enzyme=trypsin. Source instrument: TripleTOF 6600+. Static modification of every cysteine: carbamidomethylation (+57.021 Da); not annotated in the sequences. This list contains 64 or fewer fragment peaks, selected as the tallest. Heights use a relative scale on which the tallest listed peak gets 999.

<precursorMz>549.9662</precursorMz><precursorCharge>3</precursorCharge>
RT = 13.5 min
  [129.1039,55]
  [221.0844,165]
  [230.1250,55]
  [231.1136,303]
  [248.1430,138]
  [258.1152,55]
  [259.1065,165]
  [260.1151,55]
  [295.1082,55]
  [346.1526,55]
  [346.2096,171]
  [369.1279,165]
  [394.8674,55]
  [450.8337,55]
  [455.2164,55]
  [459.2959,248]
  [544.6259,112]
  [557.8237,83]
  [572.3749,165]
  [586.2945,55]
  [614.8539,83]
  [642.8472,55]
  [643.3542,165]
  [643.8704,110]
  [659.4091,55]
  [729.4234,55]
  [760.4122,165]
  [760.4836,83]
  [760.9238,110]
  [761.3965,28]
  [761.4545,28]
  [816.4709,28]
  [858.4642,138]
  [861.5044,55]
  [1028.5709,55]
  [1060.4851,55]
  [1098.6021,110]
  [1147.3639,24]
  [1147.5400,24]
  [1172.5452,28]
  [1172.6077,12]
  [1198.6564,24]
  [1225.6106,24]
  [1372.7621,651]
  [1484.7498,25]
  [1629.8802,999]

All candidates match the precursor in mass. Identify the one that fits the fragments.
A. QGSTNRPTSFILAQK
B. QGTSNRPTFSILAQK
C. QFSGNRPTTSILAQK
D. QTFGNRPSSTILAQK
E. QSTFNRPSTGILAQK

The answer is C, QFSGNRPTTSILAQK.

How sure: very strong, 99%
Ion assignments:
mz,ion
129.1039,y(1)-H2O
248.1430,a(2)
259.1065,b(2)-NH3
346.2096,y(3)
459.2959,y(4)
557.8237,y(10)^2
572.3749,y(5)
586.2945,b(11)-H2O^2
614.8539,y(11)^2
642.8472,b(12)-H2O^2
643.3542,y(12)^2
659.4091,y(6)
760.4122,y(14)^2
861.5044,y(8)
1372.7621,y(13)
1484.7498,b(14)-NH3